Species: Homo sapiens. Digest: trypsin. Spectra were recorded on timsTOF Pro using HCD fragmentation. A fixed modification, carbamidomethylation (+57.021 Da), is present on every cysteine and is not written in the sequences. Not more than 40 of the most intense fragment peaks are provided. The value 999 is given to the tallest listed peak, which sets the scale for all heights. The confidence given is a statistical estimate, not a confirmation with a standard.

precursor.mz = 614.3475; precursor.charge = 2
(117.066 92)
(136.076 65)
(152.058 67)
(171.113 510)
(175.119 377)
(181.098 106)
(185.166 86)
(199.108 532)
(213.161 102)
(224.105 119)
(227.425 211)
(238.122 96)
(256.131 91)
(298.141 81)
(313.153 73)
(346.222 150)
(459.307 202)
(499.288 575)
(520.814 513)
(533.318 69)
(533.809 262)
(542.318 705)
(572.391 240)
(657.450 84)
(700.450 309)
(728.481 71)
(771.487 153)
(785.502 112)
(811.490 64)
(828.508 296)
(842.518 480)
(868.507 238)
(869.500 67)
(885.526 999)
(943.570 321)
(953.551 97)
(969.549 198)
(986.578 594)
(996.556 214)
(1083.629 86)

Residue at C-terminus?
Arginine (R)

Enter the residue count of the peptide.
Length: 12 residues.

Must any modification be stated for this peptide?
Yes, the peptide bears carbamylation on K11.

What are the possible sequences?
  GSPTGGAQLLK(+43.01)R, probability 90%

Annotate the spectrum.
117.066 (a2) | 171.113 (internal PT-CO) | 175.119 (y1) | 181.098 (internal PT-H2O) | 199.108 (internal PT) | 224.105 (b3-H2O) | 238.122 (internal PTG-H2O) | 256.131 (internal PTG) | 313.153 (internal PTGG) | 346.222 (y2) | 459.307 (y3) | 533.318 (y10-H2O^2+) | 533.809 (y10-NH3^2+) | 542.318 (y10^2+) | 572.391 (y4) | 700.450 (y5) | 771.487 (y6) | 811.490 (y7-NH3) | 828.508 (y7) | 868.507 (y8-NH3) | 885.526 (y8) | 969.549 (y9-NH3) | 986.578 (y9) | 1083.629 (y10)

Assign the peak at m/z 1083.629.
The m/z 1083.629 peak is y10, meaning the last 10 residues (PTGGAQLLKR), charge 1+.

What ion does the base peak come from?
The identity of the m/z 885.526 peak is y8: the last 8 residues (GGAQLLKR), charge 1+.